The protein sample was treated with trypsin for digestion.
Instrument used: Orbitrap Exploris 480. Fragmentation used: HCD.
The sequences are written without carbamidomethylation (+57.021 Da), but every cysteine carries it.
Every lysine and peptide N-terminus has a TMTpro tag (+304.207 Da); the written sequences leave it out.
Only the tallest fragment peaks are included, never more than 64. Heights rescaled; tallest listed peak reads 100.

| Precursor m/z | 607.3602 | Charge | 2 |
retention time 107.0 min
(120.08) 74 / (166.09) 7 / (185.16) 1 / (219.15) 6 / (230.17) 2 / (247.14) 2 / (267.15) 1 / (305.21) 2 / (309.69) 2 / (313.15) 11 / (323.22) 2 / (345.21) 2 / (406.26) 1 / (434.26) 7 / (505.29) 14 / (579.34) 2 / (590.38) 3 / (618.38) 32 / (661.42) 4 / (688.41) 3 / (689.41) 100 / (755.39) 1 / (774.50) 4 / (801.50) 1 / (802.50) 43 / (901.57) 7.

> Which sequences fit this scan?
#1 EALAIVFF - almost certain, 99%

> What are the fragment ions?
  166.09 y1 +F
  313.15 y2 +F
  434.26 b1 +E
  505.29 b2 +A
  618.38 b3 +L
  689.41 b4 +A
  802.50 b5 +I
  901.57 b6 +V
  406.26 a1
  590.38 a3
  661.42 a4
  774.50 a5
  219.15 int(VF-CO)
  247.14 int(VF)
  120.08 immonium F
  305.21 cleaved tag